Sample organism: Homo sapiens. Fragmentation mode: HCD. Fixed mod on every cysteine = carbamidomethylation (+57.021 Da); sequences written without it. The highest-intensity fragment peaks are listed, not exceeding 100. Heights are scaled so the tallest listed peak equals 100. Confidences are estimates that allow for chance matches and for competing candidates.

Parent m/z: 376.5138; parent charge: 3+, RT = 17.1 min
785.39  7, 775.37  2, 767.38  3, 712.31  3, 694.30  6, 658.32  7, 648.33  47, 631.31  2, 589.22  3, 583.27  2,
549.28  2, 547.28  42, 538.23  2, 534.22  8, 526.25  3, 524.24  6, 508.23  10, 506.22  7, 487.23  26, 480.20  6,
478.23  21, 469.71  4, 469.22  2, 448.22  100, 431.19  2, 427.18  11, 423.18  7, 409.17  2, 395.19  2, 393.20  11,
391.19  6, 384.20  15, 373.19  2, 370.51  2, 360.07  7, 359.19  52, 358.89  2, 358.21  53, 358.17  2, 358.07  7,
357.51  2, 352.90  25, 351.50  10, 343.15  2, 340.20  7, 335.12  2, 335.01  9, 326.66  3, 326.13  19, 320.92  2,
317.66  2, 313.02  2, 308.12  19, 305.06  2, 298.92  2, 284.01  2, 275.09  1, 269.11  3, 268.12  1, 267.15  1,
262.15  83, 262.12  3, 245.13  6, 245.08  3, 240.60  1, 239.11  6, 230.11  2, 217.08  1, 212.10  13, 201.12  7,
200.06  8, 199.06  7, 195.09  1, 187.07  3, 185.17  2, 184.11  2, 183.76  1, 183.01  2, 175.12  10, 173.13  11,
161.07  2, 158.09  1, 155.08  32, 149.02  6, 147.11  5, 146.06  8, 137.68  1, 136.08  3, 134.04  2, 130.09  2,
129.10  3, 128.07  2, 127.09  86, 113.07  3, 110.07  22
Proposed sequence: GPGMHTVGESR
Conf.: very strong, 99%
Molecular formula: C45H74N16O16S | Calculated mass: 1126.5189 Da | Protein: Beta,beta-carotene 15,15'-dioxygenase (BCO1, Q9HAY6) | Order not fixed by the main ion series: none
Marked peaks: 448.22 -> y4, 127.09 -> a2, 262.15 -> y2, 648.33 -> y6, 547.28 -> y5, 155.08 -> b2, 487.23 -> y9^2+, 110.07 -> imm H, 478.23 -> y9-H2O^2+, 326.13 -> internal GMH, 384.20 -> y7-H2O^2+, 212.10 -> b3, 173.13 -> internal TV-CO, 393.20 -> y7^2+, 427.18 -> internal GMHT, 175.12 -> y1, 201.12 -> internal TV, 785.39 -> y7, 423.18 -> internal PGMH, 391.19 -> y3, 239.11 -> internal HT, 245.13 -> y2-NH3, 480.20 -> b5, 269.11 -> internal MH, 187.07 -> internal GE, 767.38 -> y7-H2O, 469.22 -> internal MHTV, 357.51 -> y10^3+, 631.31 -> y6-NH3, 431.19 -> y4-NH3, 370.51 -> precursor-H2O^3+, 184.11 -> a3, 158.09 -> y1-NH3, 217.08 -> internal ES, 240.60 -> b5^2+